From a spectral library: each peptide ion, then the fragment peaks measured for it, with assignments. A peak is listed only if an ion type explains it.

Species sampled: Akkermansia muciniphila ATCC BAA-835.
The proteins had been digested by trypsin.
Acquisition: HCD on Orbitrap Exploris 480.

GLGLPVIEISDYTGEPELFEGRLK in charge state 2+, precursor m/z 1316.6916
228.134 86 b3
284.124 61 GEP internal
310.212 38 LPV internal
313.223 53 a4
341.219 28 b4
439.254 63 PVIE internal
473.321 38 y4
537.341 56 b6
602.363 24 y5
650.425 28 b7
749.428 25 y6
779.467 42 b8
1088.610 90 y9
1089.610 100 y9 M+1
1138.090 22 y20-NH3++
1274.674 49 y11
1275.671 56 y11 M+1
1375.725 33 y12
1376.725 34 y12 M+1
1538.793 30 y13
1539.790 45 y13 M+1
Match confidence: very likely, 90%